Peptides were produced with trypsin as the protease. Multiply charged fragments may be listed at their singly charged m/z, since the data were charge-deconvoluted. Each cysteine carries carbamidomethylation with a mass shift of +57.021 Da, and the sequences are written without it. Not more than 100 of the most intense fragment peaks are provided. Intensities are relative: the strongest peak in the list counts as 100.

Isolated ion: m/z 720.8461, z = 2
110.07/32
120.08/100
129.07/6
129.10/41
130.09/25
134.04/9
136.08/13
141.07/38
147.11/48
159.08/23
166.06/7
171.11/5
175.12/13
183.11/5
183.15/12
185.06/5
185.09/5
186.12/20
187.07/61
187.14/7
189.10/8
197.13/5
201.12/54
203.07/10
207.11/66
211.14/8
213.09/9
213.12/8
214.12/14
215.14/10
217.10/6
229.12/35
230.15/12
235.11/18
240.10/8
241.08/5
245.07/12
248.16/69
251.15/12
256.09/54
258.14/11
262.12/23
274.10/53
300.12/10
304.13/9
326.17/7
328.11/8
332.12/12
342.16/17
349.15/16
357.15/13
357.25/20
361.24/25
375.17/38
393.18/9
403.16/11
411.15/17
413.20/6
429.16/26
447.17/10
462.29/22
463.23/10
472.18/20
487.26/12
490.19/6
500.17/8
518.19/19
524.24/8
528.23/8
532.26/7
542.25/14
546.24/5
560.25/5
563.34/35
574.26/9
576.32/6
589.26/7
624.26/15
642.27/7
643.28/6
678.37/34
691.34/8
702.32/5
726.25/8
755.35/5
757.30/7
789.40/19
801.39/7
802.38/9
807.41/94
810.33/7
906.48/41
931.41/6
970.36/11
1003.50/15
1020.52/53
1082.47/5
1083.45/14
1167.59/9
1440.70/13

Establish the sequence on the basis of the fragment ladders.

For precursor m/z 720.8461 and charge 2+: neutral mass 1439.678 Da.

y series read C-terminus first; origin at water plus a proton (19.018):
y1 147.11: +128.09 = K
y2 248.16: +101.05 = T
y3 361.24: +113.08 = L/I
y4 462.29: +101.05 = T
y5 563.34: +101.05 = T
y6 678.37: +115.03 = D
y7 807.41: +129.04 = E
y8 906.48: +99.07 = V
y9 1020.52: +114.04 = N
y10 1167.59: +147.07 = F
Remainder from the last y ion to MH+: 273.09 = a mass that would fit C(+57.02) + L/I, or S + W

The b series is read from the N-terminus and starts from a proton (1.007):
b? 187.07: +186.06 = a mass that would fit W, or A + D, or E + G
b? 274.10: +87.03 = S

What the steps support is [186.06]SFNVEDTTLTK; they leave the rest open. Leu and Ile weigh the same, so both are written L.

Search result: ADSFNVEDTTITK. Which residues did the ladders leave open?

- AD: calculated 186.064, observed 186.06
Its calculated mass is 1439.678 Da, and the precursor gives 1439.678.

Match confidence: confident
Peak annotations: 147.11: y1, 248.16: y2, 361.24: y3, 462.29: y4, 563.34: y5, 678.37: y6, 807.41: y7, 906.48: y8, 1020.52: y9, 1167.59: y10, 187.07: b2, 274.10: b3, 129.10: y1-H2O, 130.09: y1-NH3, 230.15: y2-H2O, 789.40: y7-H2O, 1003.50: y9-NH3, 256.09: b3-H2O, 403.16: b4-H2O, 518.19: b5-NH3, 159.08: a2, 185.06: DS-H2O internal, 186.12: NV-CO internal, 187.14: TI-CO internal, 197.13: TI-H2O internal, 201.12: VE-CO internal, 203.07: DS internal, 207.11: SF-CO internal, 214.12: NV internal, 215.14: TI internal, 217.10: SF-H2O internal, 229.12: VE internal, 235.11: SF internal, 262.12: FN internal, 349.15: SFN internal, 447.17: EDTT internal, 120.08: immonium F